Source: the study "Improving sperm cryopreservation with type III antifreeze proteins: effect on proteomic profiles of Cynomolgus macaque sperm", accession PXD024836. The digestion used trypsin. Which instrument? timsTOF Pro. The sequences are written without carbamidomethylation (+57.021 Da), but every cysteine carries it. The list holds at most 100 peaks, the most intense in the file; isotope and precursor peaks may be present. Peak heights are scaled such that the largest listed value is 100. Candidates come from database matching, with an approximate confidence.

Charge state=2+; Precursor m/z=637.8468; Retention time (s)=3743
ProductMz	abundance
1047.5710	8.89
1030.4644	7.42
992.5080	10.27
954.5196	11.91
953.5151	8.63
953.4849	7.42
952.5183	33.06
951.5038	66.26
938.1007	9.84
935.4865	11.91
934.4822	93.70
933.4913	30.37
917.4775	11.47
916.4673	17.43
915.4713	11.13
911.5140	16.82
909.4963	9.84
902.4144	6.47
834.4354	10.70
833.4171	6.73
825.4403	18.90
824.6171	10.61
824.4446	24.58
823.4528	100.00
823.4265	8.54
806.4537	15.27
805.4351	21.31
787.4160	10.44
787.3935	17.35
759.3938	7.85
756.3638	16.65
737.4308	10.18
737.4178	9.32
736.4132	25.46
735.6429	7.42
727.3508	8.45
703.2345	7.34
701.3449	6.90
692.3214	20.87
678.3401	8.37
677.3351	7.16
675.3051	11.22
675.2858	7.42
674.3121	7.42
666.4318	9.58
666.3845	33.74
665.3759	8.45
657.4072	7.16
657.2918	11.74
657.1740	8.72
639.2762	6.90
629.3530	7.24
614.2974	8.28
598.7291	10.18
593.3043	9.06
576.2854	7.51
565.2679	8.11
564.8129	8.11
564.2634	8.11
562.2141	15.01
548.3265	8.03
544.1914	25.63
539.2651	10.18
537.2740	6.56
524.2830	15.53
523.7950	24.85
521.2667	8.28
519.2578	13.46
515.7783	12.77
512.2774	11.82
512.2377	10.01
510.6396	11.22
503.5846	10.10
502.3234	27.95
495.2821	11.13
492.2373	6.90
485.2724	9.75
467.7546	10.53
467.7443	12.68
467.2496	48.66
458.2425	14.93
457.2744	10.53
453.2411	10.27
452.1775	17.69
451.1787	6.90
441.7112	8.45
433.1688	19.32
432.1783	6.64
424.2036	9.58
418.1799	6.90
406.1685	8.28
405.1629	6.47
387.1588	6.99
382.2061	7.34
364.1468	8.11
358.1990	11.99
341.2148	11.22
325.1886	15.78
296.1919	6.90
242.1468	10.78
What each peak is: {"823.4528": "y7", "934.4822": "y8", "502.3234": "y4", "736.4132": "y6", "805.4351": "y7-H2O", "433.1688": "int(Q[Ammonia-loss]SAY)", "916.4673": "y8-H2O", "756.3638": "b7-NH3", "524.2830": "y9++", "515.7783": "y9-NH3++", "467.7443": "y8++", "935.4865": "y8 13C", "917.4775": "y8-H2O 13C", "341.2148": "b3", "737.4178": "y6 13C", "593.3043": "b6-NH3", "1047.5710": "y9", "665.3759": "y5", "521.2667": "b5-H2O", "364.1468": "int(AYE)", "564.8129": "y10-H2O++", "451.1787": "int(SAYE)", "902.4144": "b8"}
Suggested sequence: QVIQ[Ammonia-loss]SAYEIIK (65%); alternatively Q[Ammonia-loss]VIQSAYEIIK (5%)
Same sequence; the site is what is uncertain.